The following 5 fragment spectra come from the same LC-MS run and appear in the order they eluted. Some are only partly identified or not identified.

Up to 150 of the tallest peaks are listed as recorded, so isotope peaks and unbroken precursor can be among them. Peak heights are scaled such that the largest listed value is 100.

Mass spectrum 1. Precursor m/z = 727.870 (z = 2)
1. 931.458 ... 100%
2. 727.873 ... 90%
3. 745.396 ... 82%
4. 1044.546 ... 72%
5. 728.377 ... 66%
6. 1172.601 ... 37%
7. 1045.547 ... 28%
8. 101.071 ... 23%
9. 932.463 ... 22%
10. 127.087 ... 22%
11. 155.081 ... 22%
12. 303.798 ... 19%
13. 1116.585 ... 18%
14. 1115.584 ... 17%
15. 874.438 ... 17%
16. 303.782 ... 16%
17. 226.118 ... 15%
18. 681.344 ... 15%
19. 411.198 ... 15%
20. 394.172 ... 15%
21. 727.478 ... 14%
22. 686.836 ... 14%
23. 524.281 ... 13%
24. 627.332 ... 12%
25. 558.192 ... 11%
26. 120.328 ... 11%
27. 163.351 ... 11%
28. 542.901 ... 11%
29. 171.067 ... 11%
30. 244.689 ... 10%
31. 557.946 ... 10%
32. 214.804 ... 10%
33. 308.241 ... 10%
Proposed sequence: [Acetyl]-AEPALLPAAQM[Oxidation]ER (confidence 90%)
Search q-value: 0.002
Matched peaks:
931.458  y8
1044.546  y9
1115.584  y10
524.281  b5
727.873  p 2+
101.071  Q immonium
728.377  p 2+ 13C
932.463  y8 13C
1045.547  y9 13C
1116.585  y10 13C

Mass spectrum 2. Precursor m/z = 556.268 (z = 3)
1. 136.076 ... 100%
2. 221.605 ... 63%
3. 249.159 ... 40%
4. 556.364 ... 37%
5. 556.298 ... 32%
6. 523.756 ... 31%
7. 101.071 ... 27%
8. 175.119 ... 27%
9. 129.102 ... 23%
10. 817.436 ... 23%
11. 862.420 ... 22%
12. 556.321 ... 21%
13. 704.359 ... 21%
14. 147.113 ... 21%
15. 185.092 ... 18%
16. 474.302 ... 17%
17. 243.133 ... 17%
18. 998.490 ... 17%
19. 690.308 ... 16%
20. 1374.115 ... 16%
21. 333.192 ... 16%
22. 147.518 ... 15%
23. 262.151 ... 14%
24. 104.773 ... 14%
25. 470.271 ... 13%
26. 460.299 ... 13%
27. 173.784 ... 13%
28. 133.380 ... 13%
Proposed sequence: unknown

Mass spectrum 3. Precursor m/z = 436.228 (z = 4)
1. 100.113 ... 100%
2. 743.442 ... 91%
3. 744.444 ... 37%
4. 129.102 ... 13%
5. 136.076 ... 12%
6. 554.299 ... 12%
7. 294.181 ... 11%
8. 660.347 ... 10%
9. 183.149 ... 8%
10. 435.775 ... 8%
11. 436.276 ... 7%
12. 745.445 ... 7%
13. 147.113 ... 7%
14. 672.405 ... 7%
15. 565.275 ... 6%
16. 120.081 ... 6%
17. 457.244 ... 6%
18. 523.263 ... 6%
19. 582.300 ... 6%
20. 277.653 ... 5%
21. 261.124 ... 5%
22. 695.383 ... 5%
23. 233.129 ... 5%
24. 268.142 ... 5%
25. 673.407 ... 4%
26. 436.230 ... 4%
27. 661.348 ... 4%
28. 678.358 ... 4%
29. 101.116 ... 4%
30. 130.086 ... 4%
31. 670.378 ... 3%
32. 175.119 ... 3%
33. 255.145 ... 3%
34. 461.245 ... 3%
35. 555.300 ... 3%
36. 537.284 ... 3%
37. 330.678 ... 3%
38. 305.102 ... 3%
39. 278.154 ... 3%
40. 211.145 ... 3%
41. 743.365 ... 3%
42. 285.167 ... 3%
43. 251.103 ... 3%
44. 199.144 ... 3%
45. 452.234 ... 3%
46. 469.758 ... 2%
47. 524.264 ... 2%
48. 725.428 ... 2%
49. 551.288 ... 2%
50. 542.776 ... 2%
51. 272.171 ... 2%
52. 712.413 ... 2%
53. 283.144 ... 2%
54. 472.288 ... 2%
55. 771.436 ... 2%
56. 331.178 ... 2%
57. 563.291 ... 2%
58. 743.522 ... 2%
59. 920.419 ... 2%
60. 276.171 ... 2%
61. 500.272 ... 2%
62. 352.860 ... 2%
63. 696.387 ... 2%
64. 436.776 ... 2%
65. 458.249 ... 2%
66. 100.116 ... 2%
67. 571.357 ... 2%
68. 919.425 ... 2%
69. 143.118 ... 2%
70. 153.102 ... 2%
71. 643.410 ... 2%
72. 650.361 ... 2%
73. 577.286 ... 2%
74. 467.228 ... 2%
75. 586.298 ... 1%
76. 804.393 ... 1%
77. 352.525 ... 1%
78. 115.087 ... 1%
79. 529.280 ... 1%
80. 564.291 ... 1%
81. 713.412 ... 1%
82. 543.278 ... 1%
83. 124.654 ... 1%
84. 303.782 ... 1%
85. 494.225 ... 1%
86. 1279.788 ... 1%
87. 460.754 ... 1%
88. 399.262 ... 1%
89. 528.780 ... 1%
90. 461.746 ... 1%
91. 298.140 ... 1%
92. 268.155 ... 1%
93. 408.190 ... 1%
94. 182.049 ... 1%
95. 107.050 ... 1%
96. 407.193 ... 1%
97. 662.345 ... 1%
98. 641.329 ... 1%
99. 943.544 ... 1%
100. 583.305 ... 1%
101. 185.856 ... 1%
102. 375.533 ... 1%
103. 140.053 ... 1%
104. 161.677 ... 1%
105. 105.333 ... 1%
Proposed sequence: QRPAEIKDYSPYFK (confidence 99%)
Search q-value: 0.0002
Matched peaks:
147.113  y1
294.181  y2
457.244  y3
554.299  y4
277.653  y4 2+
641.329  y5
804.393  y6
919.425  y7
285.167  b2
582.300  b5
695.383  b6
469.758  b8 2+
551.288  b9 2+
129.102  y1-H2O
130.086  y1-NH3
276.171  y2-H2O
268.142  b2-NH3
565.275  b5-NH3
283.144  b5-NH3 2+
678.358  b6-NH3
460.754  b8-H2O 2+
461.245  b8-NH3 2+
542.776  b9-NH3 2+
436.230  p 4+
298.140  internal PAE
407.193  internal KDY
408.190  internal PYF
494.225  internal KDYS
120.081  F immonium
136.076  Y immonium
278.154  y4 2+ 13C
458.249  y3 13C
461.746  b8-NH3 2+ 13C
543.278  b9-NH3 2+ 13C
555.300  y4 13C
583.305  b5 13C
696.387  b6 13C

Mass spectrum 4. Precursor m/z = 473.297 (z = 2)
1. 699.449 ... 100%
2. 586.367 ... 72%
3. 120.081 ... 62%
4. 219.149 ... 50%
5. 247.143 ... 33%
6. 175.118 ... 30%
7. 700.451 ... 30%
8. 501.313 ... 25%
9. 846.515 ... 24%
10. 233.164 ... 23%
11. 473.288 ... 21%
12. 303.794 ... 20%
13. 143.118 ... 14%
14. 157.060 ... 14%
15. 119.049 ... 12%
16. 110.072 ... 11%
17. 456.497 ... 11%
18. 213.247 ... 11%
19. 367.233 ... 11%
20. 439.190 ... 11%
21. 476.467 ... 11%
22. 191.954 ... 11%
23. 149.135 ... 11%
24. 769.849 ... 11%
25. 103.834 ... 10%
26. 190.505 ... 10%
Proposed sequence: VFIPVSKR (confidence 98%)
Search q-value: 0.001
Matched peaks:
175.118  y1
586.367  y5
699.449  y6
846.515  y7
247.143  b2
219.149  a2
120.081  F immonium
700.451  y6 13C

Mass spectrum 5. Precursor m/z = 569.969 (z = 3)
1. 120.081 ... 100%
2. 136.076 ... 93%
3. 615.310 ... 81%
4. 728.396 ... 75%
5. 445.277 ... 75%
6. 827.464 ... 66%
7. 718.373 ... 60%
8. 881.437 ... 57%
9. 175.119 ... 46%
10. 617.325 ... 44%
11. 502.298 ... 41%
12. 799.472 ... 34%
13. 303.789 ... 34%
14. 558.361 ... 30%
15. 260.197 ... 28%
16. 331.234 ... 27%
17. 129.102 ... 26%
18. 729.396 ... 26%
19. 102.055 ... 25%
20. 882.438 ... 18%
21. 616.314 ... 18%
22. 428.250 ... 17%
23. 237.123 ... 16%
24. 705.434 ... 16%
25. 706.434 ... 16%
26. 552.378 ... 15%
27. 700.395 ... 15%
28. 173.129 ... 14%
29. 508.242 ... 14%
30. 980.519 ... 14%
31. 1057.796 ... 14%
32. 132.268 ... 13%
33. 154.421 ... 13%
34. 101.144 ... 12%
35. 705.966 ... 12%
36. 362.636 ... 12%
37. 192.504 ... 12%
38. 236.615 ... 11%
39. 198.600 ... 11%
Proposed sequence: RELSELVYTDVLDR (confidence 99%)
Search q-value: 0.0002
Matched peaks:
175.119  y1
502.298  y4
617.325  y5
718.373  y6
881.437  y7
615.310  b5
728.396  b6
827.464  b7
700.395  a6
799.472  a7
102.055  E immonium
136.076  Y immonium
616.314  b5 13C
729.396  b6 13C
882.438  y7 13C

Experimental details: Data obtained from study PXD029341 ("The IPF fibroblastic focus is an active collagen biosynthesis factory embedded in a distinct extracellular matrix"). Source species: Homo sapiens. Sample details: material: lung tissue, laser capture microdissected; clinical group: idiopathic pulmonary fibrosis. The digestion used trypsin. Tandem mass spectra were obtained on Q Exactive HF by means of HCD fragmentation.